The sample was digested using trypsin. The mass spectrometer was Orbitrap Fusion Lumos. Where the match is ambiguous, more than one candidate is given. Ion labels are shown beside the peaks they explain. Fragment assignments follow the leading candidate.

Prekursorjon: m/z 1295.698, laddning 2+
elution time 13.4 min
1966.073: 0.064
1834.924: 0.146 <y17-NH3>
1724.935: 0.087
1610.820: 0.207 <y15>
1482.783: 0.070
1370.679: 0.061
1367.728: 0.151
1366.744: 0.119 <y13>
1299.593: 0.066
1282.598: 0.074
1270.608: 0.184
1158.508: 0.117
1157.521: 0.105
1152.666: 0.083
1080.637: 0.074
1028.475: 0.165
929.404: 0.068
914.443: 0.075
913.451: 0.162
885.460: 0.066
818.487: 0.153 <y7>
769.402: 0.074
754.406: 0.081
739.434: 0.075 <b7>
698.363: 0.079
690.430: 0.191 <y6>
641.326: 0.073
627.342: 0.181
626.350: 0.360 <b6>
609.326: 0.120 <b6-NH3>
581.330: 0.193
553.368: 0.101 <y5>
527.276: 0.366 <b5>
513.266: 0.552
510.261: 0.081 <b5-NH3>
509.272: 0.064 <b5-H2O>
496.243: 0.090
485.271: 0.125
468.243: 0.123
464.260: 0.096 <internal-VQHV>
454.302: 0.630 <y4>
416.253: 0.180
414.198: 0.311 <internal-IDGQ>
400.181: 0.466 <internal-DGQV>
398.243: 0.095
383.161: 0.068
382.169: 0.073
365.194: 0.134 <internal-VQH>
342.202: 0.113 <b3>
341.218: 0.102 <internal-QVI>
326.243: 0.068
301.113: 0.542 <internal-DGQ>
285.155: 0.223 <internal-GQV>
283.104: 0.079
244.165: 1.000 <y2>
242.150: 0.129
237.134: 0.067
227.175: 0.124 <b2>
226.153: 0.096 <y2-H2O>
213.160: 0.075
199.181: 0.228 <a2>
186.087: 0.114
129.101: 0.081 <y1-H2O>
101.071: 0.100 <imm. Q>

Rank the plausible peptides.
LIDGQVIQLEDGSAAYVQHVPIPK
Probability: 0.99